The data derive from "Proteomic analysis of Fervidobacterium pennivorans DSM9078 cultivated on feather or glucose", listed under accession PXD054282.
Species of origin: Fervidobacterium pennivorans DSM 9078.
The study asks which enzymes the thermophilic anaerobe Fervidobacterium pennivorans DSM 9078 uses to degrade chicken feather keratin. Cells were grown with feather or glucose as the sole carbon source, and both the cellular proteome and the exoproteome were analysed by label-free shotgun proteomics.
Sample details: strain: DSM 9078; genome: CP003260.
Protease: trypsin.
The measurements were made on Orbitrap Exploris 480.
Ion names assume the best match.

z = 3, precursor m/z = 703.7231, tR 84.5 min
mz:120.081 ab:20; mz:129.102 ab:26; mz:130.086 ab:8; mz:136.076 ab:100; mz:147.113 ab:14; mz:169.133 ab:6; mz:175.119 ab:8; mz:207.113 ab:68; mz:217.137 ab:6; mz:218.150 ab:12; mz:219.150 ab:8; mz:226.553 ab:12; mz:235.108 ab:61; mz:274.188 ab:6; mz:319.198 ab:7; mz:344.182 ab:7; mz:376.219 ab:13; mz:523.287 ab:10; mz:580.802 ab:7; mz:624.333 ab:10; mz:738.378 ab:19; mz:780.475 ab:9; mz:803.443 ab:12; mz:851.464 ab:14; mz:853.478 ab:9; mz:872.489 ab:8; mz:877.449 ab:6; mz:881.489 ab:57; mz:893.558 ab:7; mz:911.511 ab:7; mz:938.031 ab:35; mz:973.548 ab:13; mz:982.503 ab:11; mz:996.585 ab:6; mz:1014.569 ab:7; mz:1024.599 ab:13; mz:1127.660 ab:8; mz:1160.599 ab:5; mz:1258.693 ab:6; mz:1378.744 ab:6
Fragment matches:
y(1) +K	147.113
y(2) +A	218.150
y(3) +T	319.198
y(4) +G	376.219
y(5) +F	523.287
y(6) +T	624.333
y(7) +N	738.378
y(8) +I	851.464
y(9) +M	982.503
y(13)	1378.744
y(15)²⁺ +AR	803.443
y(17)²⁺ +GV	881.489
y(18)²⁺ +I	938.031
y(19)²⁺ +A	973.548
b(2) +YA	235.108
b(10)	1014.569
b(11) +I	1127.660
b(12) +M	1258.693
y(1)-H2O	129.102
y(1)-NH3	130.086
y(17)-H2O²⁺	872.489
a(2)	207.113
immonium F	120.081
immonium Y	136.076
Interpretation: YAIGVARPVSIMINTFGTAK (very high, 99%)
Mods: none; Calculated mass: 2108.1452 Da; Mass error: +1.1 ppm; Share of listed intensity explained: 82%; Cleavages seen: 15 of 19; Protein: S-adenosylmethionine synthase (metK, H9UAG0); Protein positions: 312-331; Protein's organism: Fervidobacterium pennivorans; Neutral mass: 2108.147 Da; Termini: one end was not made by the enzyme; Stretches of unproven order: G4-V5, A6-R7, P8-S10